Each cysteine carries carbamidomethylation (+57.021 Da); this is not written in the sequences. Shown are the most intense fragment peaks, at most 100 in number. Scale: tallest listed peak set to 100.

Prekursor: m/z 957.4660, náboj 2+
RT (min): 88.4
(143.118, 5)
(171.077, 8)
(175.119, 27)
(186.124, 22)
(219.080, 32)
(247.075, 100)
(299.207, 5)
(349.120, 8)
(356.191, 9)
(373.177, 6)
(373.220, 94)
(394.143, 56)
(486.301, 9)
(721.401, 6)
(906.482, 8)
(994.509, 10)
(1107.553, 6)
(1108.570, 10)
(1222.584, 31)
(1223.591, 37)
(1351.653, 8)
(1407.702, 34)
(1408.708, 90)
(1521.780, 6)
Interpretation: DMFIGKDNSWSFIPTR, 99%
Molecular formula: C87H128N22O25S
Theoretical neutral mass: 1912.9142 Da
Share of listed intensity explained: 75%
Backbone bonds with an ion: 9 of 15
Neutral mass: 1912.917 Da
Residues whose order the peaks leave open: D1-M2, G5-K6, N8-S9, W10-F12, P14-T15
Ion assignments: y1 = 175.12 | int. GK = 186.12 | a2 = 219.08 | b2 = 247.08 | int. IGK = 299.21 | y3-NH3 = 356.19 | y3 = 373.22 | b3 = 394.14 | y4 = 486.30 | y7 = 906.48 | y9 = 1107.55 | y10 = 1222.58 | y10 iso1 = 1223.59 | y12 = 1407.70

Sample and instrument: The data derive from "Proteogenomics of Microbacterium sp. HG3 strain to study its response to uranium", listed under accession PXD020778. Sample source (organism): Microbacterium sp. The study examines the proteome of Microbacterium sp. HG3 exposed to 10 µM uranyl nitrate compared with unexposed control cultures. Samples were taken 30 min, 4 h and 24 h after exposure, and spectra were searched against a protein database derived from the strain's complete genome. Recorded for this sample: strain: HG3. Digestion enzyme: trypsin. The mass spectrometer was Q Exactive HF.